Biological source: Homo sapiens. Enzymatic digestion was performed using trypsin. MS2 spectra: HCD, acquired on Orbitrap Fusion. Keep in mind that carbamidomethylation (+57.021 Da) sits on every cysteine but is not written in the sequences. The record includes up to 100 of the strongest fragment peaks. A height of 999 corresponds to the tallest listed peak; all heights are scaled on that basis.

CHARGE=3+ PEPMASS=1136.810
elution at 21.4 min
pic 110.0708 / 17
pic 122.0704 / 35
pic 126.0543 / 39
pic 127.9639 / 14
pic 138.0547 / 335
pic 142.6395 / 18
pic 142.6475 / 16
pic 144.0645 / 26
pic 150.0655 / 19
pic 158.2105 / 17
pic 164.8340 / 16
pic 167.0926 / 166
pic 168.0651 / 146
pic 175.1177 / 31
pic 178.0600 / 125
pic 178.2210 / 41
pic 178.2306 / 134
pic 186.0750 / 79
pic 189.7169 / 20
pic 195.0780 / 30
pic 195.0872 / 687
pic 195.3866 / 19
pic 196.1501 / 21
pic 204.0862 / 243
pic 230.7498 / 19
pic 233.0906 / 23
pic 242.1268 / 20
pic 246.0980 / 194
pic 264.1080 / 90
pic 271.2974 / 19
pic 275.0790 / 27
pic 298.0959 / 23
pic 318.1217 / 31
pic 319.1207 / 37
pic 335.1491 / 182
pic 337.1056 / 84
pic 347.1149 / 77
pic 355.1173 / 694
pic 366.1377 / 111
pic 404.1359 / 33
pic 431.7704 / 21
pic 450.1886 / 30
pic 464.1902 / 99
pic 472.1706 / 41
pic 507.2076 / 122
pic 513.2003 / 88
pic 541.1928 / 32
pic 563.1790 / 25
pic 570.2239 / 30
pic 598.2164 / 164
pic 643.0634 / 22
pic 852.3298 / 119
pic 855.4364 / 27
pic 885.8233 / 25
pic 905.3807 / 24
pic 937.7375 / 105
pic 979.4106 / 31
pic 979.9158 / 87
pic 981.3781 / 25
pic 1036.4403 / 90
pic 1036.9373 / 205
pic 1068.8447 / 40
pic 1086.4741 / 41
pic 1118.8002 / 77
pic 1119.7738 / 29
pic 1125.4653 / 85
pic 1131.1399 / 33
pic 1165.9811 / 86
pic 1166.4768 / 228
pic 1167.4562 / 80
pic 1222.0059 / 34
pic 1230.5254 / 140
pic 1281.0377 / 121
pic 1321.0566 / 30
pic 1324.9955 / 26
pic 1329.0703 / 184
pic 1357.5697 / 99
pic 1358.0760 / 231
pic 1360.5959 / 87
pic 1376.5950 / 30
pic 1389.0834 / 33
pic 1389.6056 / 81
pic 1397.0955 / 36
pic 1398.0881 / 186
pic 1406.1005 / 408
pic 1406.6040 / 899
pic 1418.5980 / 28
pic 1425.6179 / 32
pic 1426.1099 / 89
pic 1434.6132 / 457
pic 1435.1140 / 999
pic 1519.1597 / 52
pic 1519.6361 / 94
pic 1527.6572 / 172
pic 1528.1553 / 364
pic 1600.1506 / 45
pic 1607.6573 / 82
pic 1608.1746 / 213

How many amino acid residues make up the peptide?
A total of 28 residues.

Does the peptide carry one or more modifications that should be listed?
No, none to report.

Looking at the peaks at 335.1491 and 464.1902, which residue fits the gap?
Gap 129.0411: glutamate (E), residue mass 129.0426.

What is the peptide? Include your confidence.
GHCWGPGPTQCVNCSQFLRGQECVEECR
Probability: 99%

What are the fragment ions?
y24(2+) isotope 1435.1140
y23(2+) isotope 1406.6040
b3 355.1173
b2 195.0872
y24(2+) 1434.6132
y23(2+) 1406.1005
y25(2+) isotope 1528.1553
y22(2+) isotope 1358.0760
y9 1166.4768
y16(2+) isotope 1036.9373
y21(2+) 1329.0703
y2 335.1491
y25(2+) 1527.6572
a2 167.0926
b5 598.2164
b3(2+) 178.0600
y6 852.3298
y22(2+) 1357.5697
y3 464.1902
y16(2+) 1036.4403
y24-NH3(2+) 1426.1099
a4 513.2003
y18(2+) 1165.9811
b3-H2O 337.1056
y26(2+) 1607.6573
internal CW 347.1149
y25-NH3(2+) 1519.1597
internal CW-CO 319.1207
y23-H2O(2+) 1397.0955
precursor-NH3(3+) 1131.1399
internal CWG 404.1359
b4 541.1928
y24-H2O(2+) 1425.6179
y2-NH3 318.1217
y15(2+) 979.4106
y1 175.1177
a5 570.2239
y11-NH3 1418.5980
internal NC 275.0790
y7 981.3781
internal HC 298.0959
immonium H 110.0708